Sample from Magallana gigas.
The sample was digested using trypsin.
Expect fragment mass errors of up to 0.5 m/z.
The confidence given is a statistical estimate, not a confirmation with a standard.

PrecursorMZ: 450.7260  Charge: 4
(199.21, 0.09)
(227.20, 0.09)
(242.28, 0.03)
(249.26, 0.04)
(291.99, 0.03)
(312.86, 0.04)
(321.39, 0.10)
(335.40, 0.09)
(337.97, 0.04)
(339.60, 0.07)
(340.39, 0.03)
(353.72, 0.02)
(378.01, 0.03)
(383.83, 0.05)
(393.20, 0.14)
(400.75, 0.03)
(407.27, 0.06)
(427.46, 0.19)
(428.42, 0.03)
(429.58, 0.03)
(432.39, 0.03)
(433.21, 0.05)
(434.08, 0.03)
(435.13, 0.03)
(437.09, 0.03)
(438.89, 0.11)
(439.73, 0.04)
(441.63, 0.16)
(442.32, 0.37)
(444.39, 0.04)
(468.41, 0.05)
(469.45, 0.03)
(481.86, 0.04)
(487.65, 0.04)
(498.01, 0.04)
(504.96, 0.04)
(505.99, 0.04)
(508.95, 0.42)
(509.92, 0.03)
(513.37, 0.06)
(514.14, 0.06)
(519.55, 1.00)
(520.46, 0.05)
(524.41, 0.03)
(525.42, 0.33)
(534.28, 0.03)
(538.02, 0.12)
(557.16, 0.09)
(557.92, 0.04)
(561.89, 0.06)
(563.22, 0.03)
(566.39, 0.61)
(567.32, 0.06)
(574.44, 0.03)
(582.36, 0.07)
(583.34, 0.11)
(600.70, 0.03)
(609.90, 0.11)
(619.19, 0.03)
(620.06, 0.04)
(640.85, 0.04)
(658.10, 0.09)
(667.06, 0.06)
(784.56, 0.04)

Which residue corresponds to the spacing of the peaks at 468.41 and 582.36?
Taking the difference yields 113.95, in agreement with asparagine (N), residue mass 114.04.

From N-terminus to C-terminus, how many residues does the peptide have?
Length: 14 residues.

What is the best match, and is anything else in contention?
LLLQNSDYFEHQHR 99%

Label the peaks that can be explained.
427.46 y6++
508.95 y7++
566.39 y8++
609.90 y9++
525.42 y12+++
227.20 b2
468.41 b4
582.36 b5
335.40 b6++
784.56 b7
393.20 b7++
199.21 a2
557.16 y8-H2O++ or y13-H2O+++

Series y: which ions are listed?
y6, y7, y8, y9 and y12.

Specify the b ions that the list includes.
b2, b4, b5, b6 and b7.